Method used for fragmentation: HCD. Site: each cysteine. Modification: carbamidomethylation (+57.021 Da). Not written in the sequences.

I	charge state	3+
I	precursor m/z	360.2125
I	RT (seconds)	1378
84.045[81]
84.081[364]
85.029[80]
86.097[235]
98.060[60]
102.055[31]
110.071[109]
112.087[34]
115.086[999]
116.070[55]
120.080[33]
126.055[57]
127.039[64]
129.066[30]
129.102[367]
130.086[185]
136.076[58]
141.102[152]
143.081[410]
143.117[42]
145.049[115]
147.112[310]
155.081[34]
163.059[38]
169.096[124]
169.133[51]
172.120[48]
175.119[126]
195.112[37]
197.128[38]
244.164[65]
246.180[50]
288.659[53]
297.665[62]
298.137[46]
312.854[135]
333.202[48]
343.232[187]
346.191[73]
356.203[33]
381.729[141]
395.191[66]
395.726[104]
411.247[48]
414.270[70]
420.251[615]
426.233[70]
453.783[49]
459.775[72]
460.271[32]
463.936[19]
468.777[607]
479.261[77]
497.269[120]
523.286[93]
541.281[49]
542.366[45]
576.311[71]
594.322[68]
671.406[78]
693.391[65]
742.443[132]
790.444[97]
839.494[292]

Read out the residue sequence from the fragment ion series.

In neutral form, the 3+ precursor at m/z 360.2125 has a mass of 1077.616 Da.

y ladder, read from the C-terminal end, beginning with water plus a proton (19.018):
y1 147.112: +128.094 = K
y2 246.180: +99.068 = V
y3 343.232: +97.052 = P
y4 414.270: +71.038 = A
y5 542.366: +128.096 = K
y6 671.406: +129.040 = E
y7 742.443: +71.037 = A
y8 839.494: +97.051 = P
MH+ exceeds the last y ion by 239.13, corresponding to an open gap

Together the steps give (239.13 Da)PAEKAPVK, with each open stretch written as its mass.

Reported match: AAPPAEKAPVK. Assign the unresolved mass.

239.13: AAP, 239.127 by calculation
Calculated mass 1077.618 Da; observed 1077.616 Da.

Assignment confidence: 0.99
Annotated peaks:
84.045  immonium E-18
84.081  immonium K-17
102.055  immonium E
115.086  a2
129.102  y1-18
130.086  y1-17
141.102  internal-AP-28
143.081  b2
147.112  y1
169.096  internal-AP
169.133  internal-PV-28
172.120  y3^2
195.112  internal-PP
197.128  internal-PV
246.180  y2
298.137  internal-PAE
312.854  y9^3
343.232  y3
395.191  internal-PPAE
411.247  y8-18^2
414.270  y4
420.251  y8^2
426.233  internal-PAEK
459.775  y9-18^2
468.777  y9^2
497.269  internal-PAEKA
523.286  internal-PPAEK
542.366  y5
594.322  internal-PPAEKA
671.406  y6
742.443  y7
839.494  y8